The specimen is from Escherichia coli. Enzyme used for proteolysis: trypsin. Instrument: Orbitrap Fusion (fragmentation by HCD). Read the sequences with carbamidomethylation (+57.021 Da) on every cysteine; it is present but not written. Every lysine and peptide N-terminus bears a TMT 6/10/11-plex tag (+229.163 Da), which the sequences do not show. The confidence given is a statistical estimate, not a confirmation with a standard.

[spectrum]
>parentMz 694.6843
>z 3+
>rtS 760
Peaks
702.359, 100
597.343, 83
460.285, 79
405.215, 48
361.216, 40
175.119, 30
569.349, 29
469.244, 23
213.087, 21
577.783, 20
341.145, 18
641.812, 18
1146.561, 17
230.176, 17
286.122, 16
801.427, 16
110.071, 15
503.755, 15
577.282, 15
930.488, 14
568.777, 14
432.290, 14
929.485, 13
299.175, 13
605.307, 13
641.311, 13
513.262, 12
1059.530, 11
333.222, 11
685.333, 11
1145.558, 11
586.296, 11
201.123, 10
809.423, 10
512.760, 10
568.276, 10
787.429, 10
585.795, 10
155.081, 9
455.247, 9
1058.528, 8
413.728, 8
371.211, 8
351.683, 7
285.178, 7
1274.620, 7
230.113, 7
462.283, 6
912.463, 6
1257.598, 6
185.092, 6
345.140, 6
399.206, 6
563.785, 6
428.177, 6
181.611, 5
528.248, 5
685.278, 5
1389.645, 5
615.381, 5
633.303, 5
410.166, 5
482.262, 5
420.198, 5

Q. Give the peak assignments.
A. 175.119 y1 +R, 605.307 y5, 702.359 y6 +P, 351.683 y6++, 801.427 y7 +V, 929.485 y8 +Q, 1058.528 y9 +E, 1145.558 y10 +S, 361.216 b1 +M, 460.285 b2 +V, 597.343 b3 +H, 299.175 b3++, 809.423 b5 +PD, 405.215 b5++, 469.244 b6++ +Q, 512.760 b7++ +S, 577.282 b8++ +E, 641.311 b9++ +Q, 685.333 y6-NH3, 912.463 y8-NH3, 503.755 b7-H2O++, 568.276 b8-H2O++, 568.777 b8-NH3++, 333.222 a1, 432.290 a2, 569.349 a3, 155.081 int(PG), 185.092 int(PD-CO), 213.087 int(PD), 286.122 int(PGM), 341.145 int(PDQ), 345.140 int(QSE), 399.206 int(PGMI), 428.177 int(PDQS), 528.248 int(PGMIE), 685.278 int(PDQSEQ), 110.071 immonium H, 513.262 b7++ iso1, 577.783 b8++ iso1, 641.812 b9++ iso1, 930.488 y8 iso1

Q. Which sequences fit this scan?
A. MVHPDQSEQVPGMIER
Match confidence: 0.99
Other candidates: none close